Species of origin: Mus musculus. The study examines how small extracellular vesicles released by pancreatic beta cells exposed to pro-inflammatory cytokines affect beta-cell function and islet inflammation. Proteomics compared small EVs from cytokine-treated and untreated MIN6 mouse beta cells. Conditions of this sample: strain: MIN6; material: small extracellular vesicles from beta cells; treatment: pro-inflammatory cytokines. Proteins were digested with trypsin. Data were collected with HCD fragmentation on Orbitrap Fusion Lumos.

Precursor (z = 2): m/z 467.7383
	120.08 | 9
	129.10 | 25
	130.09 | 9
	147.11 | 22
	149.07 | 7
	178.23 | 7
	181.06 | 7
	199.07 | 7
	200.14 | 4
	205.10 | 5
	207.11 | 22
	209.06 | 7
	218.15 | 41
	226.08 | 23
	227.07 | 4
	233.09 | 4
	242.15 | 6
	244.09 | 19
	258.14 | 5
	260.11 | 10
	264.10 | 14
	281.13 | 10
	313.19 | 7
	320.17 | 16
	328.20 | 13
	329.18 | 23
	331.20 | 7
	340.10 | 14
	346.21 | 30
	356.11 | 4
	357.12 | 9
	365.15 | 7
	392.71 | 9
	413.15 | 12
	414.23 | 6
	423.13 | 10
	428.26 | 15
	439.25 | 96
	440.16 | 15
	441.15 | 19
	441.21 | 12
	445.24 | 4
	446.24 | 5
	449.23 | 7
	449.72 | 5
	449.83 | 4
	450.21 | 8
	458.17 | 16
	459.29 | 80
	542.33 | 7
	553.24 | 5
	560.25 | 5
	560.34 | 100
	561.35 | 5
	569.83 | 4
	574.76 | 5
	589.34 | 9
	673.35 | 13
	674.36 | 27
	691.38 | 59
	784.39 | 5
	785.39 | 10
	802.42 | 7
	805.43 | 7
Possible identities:
1. ENMTLQAK - 99%
Calculated mass: 933.4590 Da
Mass error: +3.3 ppm
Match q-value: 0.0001
Species: Mus musculus
Measured neutral mass: 933.462 Da
Ions assigned:
129.10 → y(1)-H2O
130.09 → y(1)-NH3
147.11 → y(1)
200.14 → y(2)-H2O
205.10 → int(MT-CO)
218.15 → y(2)
226.08 → b(2)-H2O
227.07 → b(2)-NH3
233.09 → int(MT)
242.15 → int(LQ)
244.09 → b(2)
313.19 → int(LQA)
328.20 → y(3)-H2O
329.18 → y(3)-NH3
346.21 → y(3)
357.12 → b(3)-H2O
458.17 → b(4)-H2O
459.29 → y(4)
542.33 → y(5)-H2O
560.34 → y(5)
674.36 → y(6)-NH3
691.38 → y(6)
805.43 → y(7)